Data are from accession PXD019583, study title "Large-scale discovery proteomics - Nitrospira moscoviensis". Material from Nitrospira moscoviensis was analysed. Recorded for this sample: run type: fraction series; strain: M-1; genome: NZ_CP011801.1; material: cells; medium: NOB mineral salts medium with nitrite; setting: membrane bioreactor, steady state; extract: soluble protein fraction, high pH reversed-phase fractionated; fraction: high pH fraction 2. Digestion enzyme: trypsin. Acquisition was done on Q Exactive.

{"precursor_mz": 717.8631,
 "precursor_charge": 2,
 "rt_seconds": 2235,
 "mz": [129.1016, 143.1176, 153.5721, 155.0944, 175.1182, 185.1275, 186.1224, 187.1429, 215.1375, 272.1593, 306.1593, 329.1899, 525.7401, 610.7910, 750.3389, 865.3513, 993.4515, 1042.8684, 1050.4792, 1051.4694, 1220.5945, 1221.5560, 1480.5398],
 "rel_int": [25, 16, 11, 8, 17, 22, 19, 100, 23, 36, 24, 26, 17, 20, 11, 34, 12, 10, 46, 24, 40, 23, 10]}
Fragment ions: [(175.1182, "y1 +R"), (329.1899, "y3 +GP"), (750.3389, "y6 +EYE"), (865.3513, "y7 +D"), (993.4515, "y8 +K"), (1050.4792, "y9 +G"), (525.7401, "y9(2+)"), (1220.5945, "y11 +GL"), (610.7910, "y11(2+)"), (215.1375, "b2 +TI"), (272.1593, "b3 +G"), (187.1429, "a2"), (186.1224, "internal-GK")]
Putative peptide: TIGLGKDEYEGPR - 0.99
PTMs: none
Theoretical neutral mass: 1433.7151 Da
Error: -2.4 ppm
Intensity explained: 70%
Source protein: NAD-dependent epimerase/dehydratase (NITMOv2_3409, A0A0K2GFS2)
Position in protein: 305-317
Organism: Nitrospira moscoviensis
Neutral mass: 1433.712 Da
Order taken from the database: T1-I2, E8-E10, G11-P12